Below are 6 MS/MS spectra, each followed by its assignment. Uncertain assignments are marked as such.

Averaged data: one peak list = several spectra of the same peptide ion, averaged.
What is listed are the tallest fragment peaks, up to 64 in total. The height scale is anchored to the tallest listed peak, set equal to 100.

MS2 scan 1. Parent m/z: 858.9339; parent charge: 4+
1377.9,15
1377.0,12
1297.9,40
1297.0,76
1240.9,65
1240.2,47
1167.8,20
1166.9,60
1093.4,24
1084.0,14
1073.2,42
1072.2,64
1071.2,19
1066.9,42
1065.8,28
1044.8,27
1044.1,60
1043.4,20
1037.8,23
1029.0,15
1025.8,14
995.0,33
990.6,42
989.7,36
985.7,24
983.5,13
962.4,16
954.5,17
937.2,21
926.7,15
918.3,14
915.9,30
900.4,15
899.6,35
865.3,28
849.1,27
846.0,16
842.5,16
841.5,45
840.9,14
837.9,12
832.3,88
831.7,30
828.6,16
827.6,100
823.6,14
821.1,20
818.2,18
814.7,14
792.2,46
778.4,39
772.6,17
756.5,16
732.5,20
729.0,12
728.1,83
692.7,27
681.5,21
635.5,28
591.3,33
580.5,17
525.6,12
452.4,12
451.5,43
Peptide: [iTRAQ8plex]-HTGPGILSMANAGANTN[Deamidated]GSQFFIC[Carbamidomethyl]TEK[iTRAQ8plex]
P(correct): 90%
Alternatives: none close
PTMs: an iTRAQ 8-plex tag on the N-terminus, deamidation on N17, carbamidomethylation on C24 and an iTRAQ 8-plex tag on K27
Bonds covered: 16 of 26
Order taken from the database: H1-A10, N17-G18
Fragment assignments:
y1 451.5
y2 580.5
y3 681.5
y4 841.5
y5 954.5
y9++ 732.5
y16++ 1025.8
b10++ 635.5
b11++ 692.7
b12++ 728.1
b13++ 756.5
b14++ 792.2
b15++ 849.1
b16++ 899.6
b18++ 985.7
b19++ 1029.0
b20++ 1093.4
b21++ 1166.9
b22++ 1240.2
b23++ 1297.0
b20-H2O++ 1084.0
y1 iso1 452.4
y4 iso1 842.5

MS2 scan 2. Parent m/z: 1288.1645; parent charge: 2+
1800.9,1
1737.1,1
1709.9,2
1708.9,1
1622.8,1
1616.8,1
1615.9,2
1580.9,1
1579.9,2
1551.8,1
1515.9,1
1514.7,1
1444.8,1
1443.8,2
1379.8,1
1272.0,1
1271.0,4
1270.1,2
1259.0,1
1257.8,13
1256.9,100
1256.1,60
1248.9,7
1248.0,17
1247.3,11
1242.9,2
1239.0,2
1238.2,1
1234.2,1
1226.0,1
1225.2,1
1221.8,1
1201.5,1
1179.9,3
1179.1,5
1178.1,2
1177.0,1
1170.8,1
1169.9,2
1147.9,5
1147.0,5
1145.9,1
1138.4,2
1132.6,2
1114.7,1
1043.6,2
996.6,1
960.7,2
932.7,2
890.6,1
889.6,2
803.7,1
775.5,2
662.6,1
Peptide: [iTRAQ8plex]-GHYLNATAGTC[Carbamidomethyl]EEM[Oxidation]IK[iTRAQ8plex]R
P(correct): 90%
Alternatives: none close
PTMs: an iTRAQ 8-plex tag on the N-terminus, carbamidomethylation on C11, oxidation on M14 and an iTRAQ 8-plex tag on K16
Bonds covered: 3 of 16
Order taken from the database: G1-L4, N5-A6, T7-E12, E13-R17
Fragment assignments:
b4 775.5
b6 960.7
b12 1579.9
b12 iso1 1580.9

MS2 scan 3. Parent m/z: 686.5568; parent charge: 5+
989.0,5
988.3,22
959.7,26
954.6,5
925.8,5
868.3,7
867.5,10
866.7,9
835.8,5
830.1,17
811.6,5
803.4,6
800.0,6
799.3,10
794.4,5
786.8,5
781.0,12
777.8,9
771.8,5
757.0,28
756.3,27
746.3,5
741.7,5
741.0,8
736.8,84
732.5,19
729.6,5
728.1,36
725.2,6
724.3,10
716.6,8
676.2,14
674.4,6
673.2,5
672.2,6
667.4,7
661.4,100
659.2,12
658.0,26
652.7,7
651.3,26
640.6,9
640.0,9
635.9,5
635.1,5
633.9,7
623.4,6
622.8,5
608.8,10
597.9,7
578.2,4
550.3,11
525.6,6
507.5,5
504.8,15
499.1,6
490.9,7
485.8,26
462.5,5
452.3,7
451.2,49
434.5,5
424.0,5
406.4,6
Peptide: [iTRAQ8plex]-HTGPGILSMANAGPNTN[Deamidated]GSQFFIC[Carbamidomethyl]TVK[iTRAQ8plex]
P(correct): 60%
Alternatives: [iTRAQ8plex]-HTGPGILSMANAGPNTNGSQ[Deamidated]FFIC[Carbamidomethyl]TVK[iTRAQ8plex] (prob. 20%); [iTRAQ8plex]-HTGPGILSMANAGPN[Deamidated]TNGSQFFIC[Carbamidomethyl]TVK[iTRAQ8plex] (prob. 5%)
These differ only in where the modification sits.
Fragment assignments, assuming the first:
y1 451.2
y2 550.3
y3 651.3
y14++ 959.7
y15++ 988.3
b6 867.5
b12++ 728.1
b13++ 756.3
y1 iso1 452.3

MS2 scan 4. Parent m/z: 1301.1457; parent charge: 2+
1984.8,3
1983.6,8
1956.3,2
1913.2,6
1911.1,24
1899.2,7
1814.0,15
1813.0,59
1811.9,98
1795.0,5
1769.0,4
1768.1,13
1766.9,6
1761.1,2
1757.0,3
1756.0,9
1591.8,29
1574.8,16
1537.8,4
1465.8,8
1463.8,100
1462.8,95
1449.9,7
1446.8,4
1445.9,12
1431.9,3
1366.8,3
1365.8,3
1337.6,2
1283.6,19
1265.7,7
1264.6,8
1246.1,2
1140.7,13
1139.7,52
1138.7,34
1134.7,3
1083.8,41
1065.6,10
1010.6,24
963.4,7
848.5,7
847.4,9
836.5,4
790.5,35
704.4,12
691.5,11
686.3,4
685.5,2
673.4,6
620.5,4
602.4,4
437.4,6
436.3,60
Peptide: [iTRAQ8plex]-MPSAVGYQ[Deamidated]PTLSTEMGTLQER
P(correct): 60%
Alternatives: [iTRAQ8plex]-MPSAVGYQPTLSTEMGTLQ[Deamidated]ER (prob. 40%)
These differ only in where the modification sits.
Fragment assignments, assuming the first:
y8 963.4
y11 1264.6
y12 1365.8
y13 1462.8
y14 1591.8
y16 1811.9
y17 1911.1
y20++ 1083.8
b1 436.3
b3 620.5
b4 691.5
b5 790.5
b6 847.4
b7 1010.6
b8 1139.7
b10 1337.6
b12 1537.8
b14 1768.1
b15 1899.2
y6-H2O 685.5
y6-NH3 686.3
y10-NH3 1134.7
y13-NH3 1445.9
y14-NH3 1574.8
y16-NH3 1795.0
b3-H2O 602.4
b4-H2O 673.4
b1 iso1 437.4
b8 iso1 1140.7
y11 iso1 1265.7
y12 iso1 1366.8
y13-NH3 iso1 1446.8
y13 iso1 1463.8
b14 iso1 1769.0
y16 iso1 1813.0

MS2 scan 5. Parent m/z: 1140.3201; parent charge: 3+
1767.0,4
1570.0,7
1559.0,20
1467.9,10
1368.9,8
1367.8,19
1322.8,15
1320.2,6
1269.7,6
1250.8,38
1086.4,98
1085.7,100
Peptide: [iTRAQ8plex]-VETGMIK[iTRAQ8plex]PGMVVTFAPTGLTTEVK[iTRAQ8plex]
P(correct): 90%
Alternatives: none close
PTMs: an iTRAQ 8-plex tag on the N-terminus, an iTRAQ 8-plex tag on K7 and an iTRAQ 8-plex tag on K24
Bonds covered: 6 of 23
Order taken from the database: V1-K7, P8-M10, V11-T13, F14-A15, P16-L19, T21-K24
Fragment assignments:
y11 1467.9
y14 1767.0
b7 1367.8
b15++ 1085.7
b19++ 1269.7
b20++ 1320.2
b7 iso1 1368.9

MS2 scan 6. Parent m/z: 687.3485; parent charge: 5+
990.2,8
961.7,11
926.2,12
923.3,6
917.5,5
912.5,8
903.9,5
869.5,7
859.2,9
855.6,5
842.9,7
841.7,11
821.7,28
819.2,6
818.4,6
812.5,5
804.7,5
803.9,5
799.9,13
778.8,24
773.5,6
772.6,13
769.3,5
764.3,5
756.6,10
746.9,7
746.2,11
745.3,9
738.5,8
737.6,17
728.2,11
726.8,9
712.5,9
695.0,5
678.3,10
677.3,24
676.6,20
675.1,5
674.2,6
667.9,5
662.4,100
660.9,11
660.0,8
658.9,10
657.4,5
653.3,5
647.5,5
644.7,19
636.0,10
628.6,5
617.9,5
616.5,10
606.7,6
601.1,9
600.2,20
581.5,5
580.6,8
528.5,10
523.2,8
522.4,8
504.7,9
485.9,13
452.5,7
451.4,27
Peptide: [iTRAQ8plex]-HTGPGILSMANAGANTN[Deamidated]GSQFFIC[Carbamidomethyl]TEK[iTRAQ8plex]
P(correct): 60%
Alternatives: [iTRAQ8plex]-HTGPGILSMANAGANTNGSQ[Deamidated]FFIC[Carbamidomethyl]TEK[iTRAQ8plex] (prob. 10%); [iTRAQ8plex]-HTGPGILSMANAGAN[Deamidated]TNGSQFFIC[Carbamidomethyl]TEK[iTRAQ8plex] (prob. 10%); [iTRAQ8plex]-HTGPGILSMAN[Deamidated]AGANTNGSQFFIC[Carbamidomethyl]TEK[iTRAQ8plex] (prob. 10%)
These differ only in where the modification sits.
Fragment assignments, assuming the first:
y1 451.4
y2 580.6
y4 841.7
y13++ 926.2
y14++ 961.7
y15++ 990.2
b12++ 728.2
b13++ 756.6
b3 or b9++ 600.2
y1 iso1 452.5
y4 iso1 842.9

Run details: Source organism: Arabidopsis thaliana. Fragmentation type: CID. Fragments were measured at unit resolution, so match them within 0.5 m/z.